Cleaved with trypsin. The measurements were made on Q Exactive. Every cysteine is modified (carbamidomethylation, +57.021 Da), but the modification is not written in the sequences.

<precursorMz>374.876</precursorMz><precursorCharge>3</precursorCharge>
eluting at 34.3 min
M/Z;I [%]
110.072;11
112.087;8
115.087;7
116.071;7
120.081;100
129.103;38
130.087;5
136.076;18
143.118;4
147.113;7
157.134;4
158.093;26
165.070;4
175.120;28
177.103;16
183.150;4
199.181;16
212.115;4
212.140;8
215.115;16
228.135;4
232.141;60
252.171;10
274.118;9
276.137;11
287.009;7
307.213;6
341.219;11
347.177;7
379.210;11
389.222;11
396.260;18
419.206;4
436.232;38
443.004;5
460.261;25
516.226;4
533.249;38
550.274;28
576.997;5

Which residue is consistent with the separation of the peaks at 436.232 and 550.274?
Observed 114.042, residue mass 114.043, matched to asparagine (N).

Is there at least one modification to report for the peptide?
Yes. Modification entry: oxidation on M1.

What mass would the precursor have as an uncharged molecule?
Result 1121.606 Da; calc: (m/z − 1.00728) × 3.

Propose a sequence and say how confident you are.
{"M[Oxidation]KIAINGFGR": 0.99}

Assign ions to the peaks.
112.087 [imm. R-NH3], 120.081 [imm. F], 158.093 [y1-NH3], 175.120 [y1], 212.140 [b2-CH4SO], 215.115 [y2-NH3], 228.135 [int(IN)], 232.141 [y2], 276.137 [b2], 379.210 [y3], 389.222 [b3], 396.260 [b4-CH4SO], 419.206 [y4-NH3], 436.232 [y4], 460.261 [b4], 533.249 [y5-NH3], 550.274 [y5]